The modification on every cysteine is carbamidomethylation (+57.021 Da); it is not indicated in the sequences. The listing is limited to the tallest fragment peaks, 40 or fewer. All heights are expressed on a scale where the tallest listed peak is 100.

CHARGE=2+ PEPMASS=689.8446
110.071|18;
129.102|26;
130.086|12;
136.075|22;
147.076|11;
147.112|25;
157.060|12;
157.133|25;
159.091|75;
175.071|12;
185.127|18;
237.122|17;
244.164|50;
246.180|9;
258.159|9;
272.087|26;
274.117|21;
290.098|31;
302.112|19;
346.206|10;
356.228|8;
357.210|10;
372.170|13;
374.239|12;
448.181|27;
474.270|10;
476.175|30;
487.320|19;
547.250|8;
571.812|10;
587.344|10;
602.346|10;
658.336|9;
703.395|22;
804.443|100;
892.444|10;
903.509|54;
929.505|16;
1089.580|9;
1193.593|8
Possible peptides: {"SSDWVTTDIQVK": "99%"}
Molecular formula: C60H95N15O22
Calculated monoisotopic mass: 1377.6776 Da
Precursor mass error: -2.1 ppm
Explained intensity: 69%
Backbone bonds with an ion: 10 of 11
Protein: Transcription elongation factor SPT5 (SUPT5H, O00267)
Protein's organism: Homo sapiens
Residues whose order the peaks leave open: none
Labelled peaks:
- 129.10: y1-H2O
- 130.09: y1-NH3
- 147.08: a2
- 147.11: y1
- 157.06: b2-H2O
- 159.09: imm W
- 175.07: b2
- 246.18: y2
- 272.09: b3-H2O
- 274.12: int DW-CO
- 290.10: b3
- 302.11: int DW
- 356.23: y3-H2O
- 357.21: y3-NH3
- 374.24: y3
- 448.18: a4
- 476.18: b4
- 487.32: y4
- 602.35: y5
- 703.40: y6
- 804.44: y7
- 903.51: y8
- 1089.58: y9

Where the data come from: The biological material was derived from Homo sapiens. Conditions of this sample: strain: K562; treatment: none (nuclear proteome); extract: nuclear extract, FASP digest; method: label-free, SAX fractionation; fraction: SAX pH 8. Precursor fragmentation: HCD.